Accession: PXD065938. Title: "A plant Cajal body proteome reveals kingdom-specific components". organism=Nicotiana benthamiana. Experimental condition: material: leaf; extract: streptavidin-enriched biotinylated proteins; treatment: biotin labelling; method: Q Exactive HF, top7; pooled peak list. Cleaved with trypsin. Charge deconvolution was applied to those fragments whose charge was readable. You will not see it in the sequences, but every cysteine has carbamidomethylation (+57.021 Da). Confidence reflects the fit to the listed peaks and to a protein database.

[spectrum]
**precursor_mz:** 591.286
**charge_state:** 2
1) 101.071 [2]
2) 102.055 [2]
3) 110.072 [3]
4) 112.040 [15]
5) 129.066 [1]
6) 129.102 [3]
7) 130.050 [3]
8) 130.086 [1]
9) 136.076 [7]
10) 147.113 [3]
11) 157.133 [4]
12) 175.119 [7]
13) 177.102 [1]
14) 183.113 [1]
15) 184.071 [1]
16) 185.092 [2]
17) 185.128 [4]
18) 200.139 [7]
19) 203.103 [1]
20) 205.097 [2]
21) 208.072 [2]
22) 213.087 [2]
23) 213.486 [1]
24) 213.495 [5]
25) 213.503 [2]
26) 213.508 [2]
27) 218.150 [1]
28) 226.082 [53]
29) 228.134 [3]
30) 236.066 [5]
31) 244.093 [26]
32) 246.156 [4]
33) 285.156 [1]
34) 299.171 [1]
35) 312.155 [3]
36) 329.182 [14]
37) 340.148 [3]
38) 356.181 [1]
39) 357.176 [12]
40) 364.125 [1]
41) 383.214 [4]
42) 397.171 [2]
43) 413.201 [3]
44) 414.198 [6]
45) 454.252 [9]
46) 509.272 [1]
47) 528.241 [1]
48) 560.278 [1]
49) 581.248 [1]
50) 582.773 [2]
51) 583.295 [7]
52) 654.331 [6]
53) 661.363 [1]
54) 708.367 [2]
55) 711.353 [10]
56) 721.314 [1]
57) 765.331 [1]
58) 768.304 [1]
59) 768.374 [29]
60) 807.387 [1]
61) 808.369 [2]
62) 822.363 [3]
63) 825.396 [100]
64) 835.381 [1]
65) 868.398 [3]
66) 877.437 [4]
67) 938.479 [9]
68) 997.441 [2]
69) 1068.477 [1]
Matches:
* [Acetyl]-SNLGGGAEAHAR (99%)
Modifications: acetylation on the N-terminus; Chemical formula: C47H76N18O18; Calculated mass: 1180.5585 Da; Share of listed intensity explained: 77%; Bond coverage: 11 of 11; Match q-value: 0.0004; Order not shown by the fragments: none
Peaks accounted for:
mz,ion
101.071,internal-GA-CO
102.055,a_1
110.072,imm(H)
129.066,internal-GA
130.050,b_1
175.119,y_1
200.139,internal-NL-CO
226.082,b_2-H2O
228.134,internal-NL
244.093,b_2
246.156,y_2
285.156,internal-NLG
329.182,a_3
340.148,b_3-NH3
356.181,y_7++
357.176,b_3
383.214,y_3
397.171,b_4-NH3
413.201,y_9++
414.198,b_4
454.252,y_4
528.241,b_6
582.773,p-NH3++
583.295,y_5
654.331,y_6
711.353,y_7
768.374,y_8
807.387,y_9-H2O
808.369,y_9-NH3
825.396,y_9
938.479,y_10